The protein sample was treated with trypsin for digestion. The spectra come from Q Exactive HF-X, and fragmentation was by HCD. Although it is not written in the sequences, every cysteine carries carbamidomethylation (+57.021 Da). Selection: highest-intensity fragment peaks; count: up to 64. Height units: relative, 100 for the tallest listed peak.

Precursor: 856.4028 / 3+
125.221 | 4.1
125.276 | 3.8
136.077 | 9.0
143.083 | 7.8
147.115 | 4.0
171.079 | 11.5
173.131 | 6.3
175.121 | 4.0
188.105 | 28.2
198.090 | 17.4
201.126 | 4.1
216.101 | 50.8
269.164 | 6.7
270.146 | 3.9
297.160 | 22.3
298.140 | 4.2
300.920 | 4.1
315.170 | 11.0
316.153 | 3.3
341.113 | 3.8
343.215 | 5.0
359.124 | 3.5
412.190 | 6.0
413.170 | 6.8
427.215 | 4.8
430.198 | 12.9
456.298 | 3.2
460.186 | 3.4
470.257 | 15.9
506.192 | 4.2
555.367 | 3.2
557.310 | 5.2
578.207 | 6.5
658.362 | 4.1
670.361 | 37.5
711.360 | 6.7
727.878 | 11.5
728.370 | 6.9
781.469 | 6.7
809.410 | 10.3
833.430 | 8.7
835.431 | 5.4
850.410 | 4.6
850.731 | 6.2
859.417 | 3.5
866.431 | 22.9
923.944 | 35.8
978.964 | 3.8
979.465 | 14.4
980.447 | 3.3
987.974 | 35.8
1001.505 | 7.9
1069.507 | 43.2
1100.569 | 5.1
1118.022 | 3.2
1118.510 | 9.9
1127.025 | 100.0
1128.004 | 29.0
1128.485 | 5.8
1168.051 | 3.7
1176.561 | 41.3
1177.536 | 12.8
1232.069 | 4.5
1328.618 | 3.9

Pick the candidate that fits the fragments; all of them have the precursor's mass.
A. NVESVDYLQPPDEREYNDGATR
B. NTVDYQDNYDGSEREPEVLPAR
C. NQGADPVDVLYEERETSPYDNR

B fits best. Matched b and y ions per candidate: 4 for A, 17 for B and 1 for C.

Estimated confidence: 99%
Peak labels:
y1	175.121
y3	343.215
y4	456.298
y5	555.367
y7	781.469
y12++	670.361
y13++	727.878
y14++	809.410
y15++	866.431
y16++	923.944
y17++	987.974
y18++	1069.507
y19++	1127.025
y20++	1176.561
b2	216.101
b3	315.170
b4	430.198
y17-H2O++	978.964
y17-NH3++	979.465
y19-H2O++	1118.022
y19-NH3++	1118.510
y20-NH3++	1168.051
b2-H2O	198.090
b3-H2O	297.160
b3-NH3	298.140
b4-H2O	412.190
b4-NH3	413.170
a2	188.105
prec-H2O+++	850.410
prec-NH3+++	850.731
internal-TV-CO	173.131
internal-TV	201.126
internal-TVD	316.153
imm. Y	136.077